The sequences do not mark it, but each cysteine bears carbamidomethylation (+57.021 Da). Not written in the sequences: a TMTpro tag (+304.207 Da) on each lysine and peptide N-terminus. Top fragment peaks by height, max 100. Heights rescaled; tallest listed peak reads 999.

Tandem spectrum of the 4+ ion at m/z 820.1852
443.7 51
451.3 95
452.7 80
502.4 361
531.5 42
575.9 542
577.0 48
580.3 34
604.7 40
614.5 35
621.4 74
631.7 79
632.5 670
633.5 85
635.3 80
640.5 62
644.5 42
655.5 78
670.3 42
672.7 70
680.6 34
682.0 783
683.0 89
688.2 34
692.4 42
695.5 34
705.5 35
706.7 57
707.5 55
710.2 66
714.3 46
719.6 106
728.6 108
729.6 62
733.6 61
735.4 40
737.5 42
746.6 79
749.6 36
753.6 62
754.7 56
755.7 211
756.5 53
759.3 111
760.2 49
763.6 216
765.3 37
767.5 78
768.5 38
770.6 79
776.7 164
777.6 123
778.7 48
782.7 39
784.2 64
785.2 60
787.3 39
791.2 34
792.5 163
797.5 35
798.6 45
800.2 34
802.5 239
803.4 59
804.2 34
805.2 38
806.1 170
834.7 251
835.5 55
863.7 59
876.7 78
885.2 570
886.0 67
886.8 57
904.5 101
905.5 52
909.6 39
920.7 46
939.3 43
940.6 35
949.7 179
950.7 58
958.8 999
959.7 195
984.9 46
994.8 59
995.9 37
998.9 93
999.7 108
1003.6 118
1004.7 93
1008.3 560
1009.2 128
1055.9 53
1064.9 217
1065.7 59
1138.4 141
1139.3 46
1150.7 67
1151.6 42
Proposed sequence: TNTPADVFIVFTDNETFAGGVHPAIALR
Match confidence: 99%
PTMs: only the fixed ones
Calculated monoisotopic mass: 3276.7104 Da
Cleavages seen: 9 of 27
Protein match: RNA-binding protein RO60 (RO60, P10155)
Position in protein: 457-484
Peak identities: y18 2+ at 958.8, b10 2+ at 682.0, b9 2+ at 632.5, y17 2+ at 885.2, y19 2+ at 1008.3, b8 2+ at 575.9, b2-H2O or b7 2+ at 502.4, y16 2+ at 834.7, y20 2+ at 1064.9, b12 2+ at 806.1, y21 2+ at 1138.4, b7 at 1003.6, y21 3+ or y7-H2O at 759.3, b6 at 904.5, b7 M+1 at 1004.7, b3 at 621.4, b8 at 1150.7, y6 at 640.5, b6 M+1 at 905.5, b8 M+1 at 1151.6

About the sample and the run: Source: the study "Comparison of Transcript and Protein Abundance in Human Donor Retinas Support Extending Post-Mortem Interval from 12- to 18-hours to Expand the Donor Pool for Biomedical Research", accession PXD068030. Sample origin: Homo sapiens. Experimental condition: material: retina (macular punch inferior to fovea); mixed in multiplex: post-mortem interval 12 h and 18 h, 7 donors; fraction: high pH fraction 30% acetonitrile. Protease: trypsin. The spectra come from Orbitrap Eclipse, and fragmentation was by CID. Fragment tolerance: 0.5 m/z.